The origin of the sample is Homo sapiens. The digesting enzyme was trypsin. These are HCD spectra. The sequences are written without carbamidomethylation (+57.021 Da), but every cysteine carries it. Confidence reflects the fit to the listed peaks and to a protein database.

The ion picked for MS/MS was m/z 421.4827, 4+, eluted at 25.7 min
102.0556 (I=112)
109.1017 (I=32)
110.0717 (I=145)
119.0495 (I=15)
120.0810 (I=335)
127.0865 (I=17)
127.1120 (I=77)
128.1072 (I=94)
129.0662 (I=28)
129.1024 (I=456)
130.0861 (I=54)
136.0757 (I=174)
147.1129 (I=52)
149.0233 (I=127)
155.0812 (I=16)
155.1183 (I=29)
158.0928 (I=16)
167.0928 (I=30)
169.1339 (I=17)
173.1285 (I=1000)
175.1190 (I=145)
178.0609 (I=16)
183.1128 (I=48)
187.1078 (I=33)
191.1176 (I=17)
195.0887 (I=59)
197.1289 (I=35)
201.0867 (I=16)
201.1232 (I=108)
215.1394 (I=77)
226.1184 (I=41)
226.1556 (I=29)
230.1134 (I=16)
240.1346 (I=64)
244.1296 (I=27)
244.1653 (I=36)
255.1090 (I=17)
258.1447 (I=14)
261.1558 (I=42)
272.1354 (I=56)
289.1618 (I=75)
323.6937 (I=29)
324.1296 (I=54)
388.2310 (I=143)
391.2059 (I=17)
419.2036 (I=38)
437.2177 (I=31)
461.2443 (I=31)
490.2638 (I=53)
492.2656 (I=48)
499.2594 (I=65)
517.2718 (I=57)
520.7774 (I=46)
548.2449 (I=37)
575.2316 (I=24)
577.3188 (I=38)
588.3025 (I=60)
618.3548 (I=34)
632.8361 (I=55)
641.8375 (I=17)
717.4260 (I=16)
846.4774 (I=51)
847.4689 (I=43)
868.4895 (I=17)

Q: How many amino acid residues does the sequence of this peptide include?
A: Number of residues: 15.

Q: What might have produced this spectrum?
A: SLSIEIGHEVKTQNK - firm, 99%

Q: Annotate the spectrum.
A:
173.1285  a2
129.1024  y1-H2O
110.0717  imm(H)
102.0556  imm(E)
201.1232  b2
632.8361  y11-H2O^2
324.1296  GHE internal
130.0861  y1-NH3
490.2638  y4
147.1129  y1
492.2656  y8^2
183.1128  b2-H2O
520.7774  y9^2
261.1558  y2
577.3188  y10^2
618.3548  y5
244.1296  y2-NH3
641.8375  y11^2
717.4260  y6